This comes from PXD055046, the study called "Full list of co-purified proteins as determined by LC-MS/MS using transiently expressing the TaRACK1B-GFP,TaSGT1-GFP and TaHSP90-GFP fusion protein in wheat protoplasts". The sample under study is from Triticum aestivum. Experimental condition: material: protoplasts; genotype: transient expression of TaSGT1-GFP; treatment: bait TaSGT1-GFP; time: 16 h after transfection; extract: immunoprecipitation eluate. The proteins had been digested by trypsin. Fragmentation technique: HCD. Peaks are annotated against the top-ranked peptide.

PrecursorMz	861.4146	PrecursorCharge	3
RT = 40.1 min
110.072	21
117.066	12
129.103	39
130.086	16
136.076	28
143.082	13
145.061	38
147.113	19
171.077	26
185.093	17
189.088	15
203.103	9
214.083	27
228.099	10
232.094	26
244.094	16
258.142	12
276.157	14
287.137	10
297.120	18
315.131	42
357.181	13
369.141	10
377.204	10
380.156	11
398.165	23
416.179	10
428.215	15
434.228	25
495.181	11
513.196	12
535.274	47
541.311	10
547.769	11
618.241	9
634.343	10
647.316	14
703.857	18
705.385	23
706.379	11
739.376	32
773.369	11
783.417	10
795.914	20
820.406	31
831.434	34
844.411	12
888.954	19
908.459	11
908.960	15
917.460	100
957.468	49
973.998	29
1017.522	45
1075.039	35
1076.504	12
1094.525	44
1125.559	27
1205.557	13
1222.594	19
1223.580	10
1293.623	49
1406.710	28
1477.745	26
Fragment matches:
y18++ 917.46
y12+ 1293.62
y9+ 957.47
y5+ 535.27
y20++ 1017.52
y10+ 1094.53
b4-H2O+ 315.13
y1-H2O+ 129.10
b2+ 145.06
y21++ 1075.04
y16++ 831.43
y14++ 739.38
y8+ 820.41
y19++ 974.00
y13+ 1406.71
b3-H2O+ 214.08
y22++ 1125.56
int ST-H2O 171.08
b3+ 232.09
y14+ 1477.75
y4+ 434.23
y7+ 705.39
imm H 110.07
y15++ 795.91
y1+ 147.11
y17++ 888.95
y11+ 1222.59
y13++ 703.86
int TT-H2O 185.09
y1-NH3+ 130.09
int GDA 244.09
int ST 189.09
y18-H2O++ isotope 908.96
y12++ 647.32
y2+ 276.16
y11-NH3+ 1205.56
int LGDA 357.18
y2-H2O+ 258.14
a2+ 117.07
y10++ 547.77
y18-H2O++ 908.46
y3+ 377.20
b5-H2O+ 416.18
y6+ 634.34
b7-H2O+ 618.24
int TT 203.10
Ranking:
1) SGSTTDSLGDALALAQHHDAVTGTEK | firm
Formula: C106H172N32O43
Calculated mass: 2581.2256 Da
Error: -1.4 ppm
Intensity explained: 83%
Bond coverage: 24 of 25
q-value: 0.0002